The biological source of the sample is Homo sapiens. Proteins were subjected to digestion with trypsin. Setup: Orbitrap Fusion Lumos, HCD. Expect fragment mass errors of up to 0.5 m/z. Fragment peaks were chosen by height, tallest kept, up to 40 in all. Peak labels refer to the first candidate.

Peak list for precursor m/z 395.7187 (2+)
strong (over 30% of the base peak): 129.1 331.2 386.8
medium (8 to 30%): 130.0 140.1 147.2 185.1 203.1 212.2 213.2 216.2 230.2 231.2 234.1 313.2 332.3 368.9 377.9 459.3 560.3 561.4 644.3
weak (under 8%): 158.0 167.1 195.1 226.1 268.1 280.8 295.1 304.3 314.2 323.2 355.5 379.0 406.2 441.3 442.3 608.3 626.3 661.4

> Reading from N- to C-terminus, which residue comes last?
K (lysine).

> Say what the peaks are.
147.2 → y1+ +K
234.1 → y2+ +S
331.2 → y3+ +P
459.3 → y4+ +K
230.2 → y4++
560.3 → y5+ +T
280.8 → y5++
661.4 → y6+ +T
644.3 → b6+
129.1 → y1-H2O+
216.2 → y2-H2O+
313.2 → y3-H2O+
441.3 → y4-H2O+
213.2 → b2-H2O+
626.3 → b6-H2O+
203.1 → a2+
304.3 → a3+
386.8 → precursor-H2O++
561.4 → y5+ 13C

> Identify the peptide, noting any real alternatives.
ETTKPSK
Chance of being right: 0.99
Other possibilities: none close

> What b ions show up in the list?
b6.

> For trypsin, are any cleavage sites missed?
Missed sites: 0.